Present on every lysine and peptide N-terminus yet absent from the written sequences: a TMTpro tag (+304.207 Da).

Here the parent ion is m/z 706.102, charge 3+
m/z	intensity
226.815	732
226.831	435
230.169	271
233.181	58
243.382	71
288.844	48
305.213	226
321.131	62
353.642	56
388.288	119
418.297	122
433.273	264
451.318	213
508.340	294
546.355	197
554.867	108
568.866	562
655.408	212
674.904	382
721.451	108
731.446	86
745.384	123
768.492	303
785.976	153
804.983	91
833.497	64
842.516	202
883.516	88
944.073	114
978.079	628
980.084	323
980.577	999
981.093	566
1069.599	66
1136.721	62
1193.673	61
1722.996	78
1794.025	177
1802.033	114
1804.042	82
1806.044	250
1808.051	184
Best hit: QLSAKPDLFGK
Estimated confidence: very high, 99%
Modified residues: only the fixed ones
Elemental formula: C79[13C]21H165N17[15N]6O25
Calculated mass: 2115.2874 Da
Matched intensity: 47%
Bond coverage: 8 of 10
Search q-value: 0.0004
Order not shown by the fragments: S3-K5
Explained peaks:
mz,ion
305.213,cleaved tag
433.273,b1
451.318,y1
508.340,y2
546.355,b2
568.866,b5 2+
655.408,y3
674.904,b7 2+
731.446,b8 2+
768.492,y4
785.976,y9 2+
804.983,b9 2+
833.497,b10 2+
842.516,y10 2+
883.516,y5
980.577,y6
1136.721,b5

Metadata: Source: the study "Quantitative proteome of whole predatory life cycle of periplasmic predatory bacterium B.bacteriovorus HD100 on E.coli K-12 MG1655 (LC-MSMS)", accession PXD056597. The biological material was derived from Bdellovibrio bacteriovorus HD100. Sample conditions: strain: HD100 and K-12 MG1655; material: cell pellet; genotype: wild type; medium: Ca/HEPES buffer. Enzyme used for proteolysis: trypsin. Recorded on Orbitrap Fusion Lumos.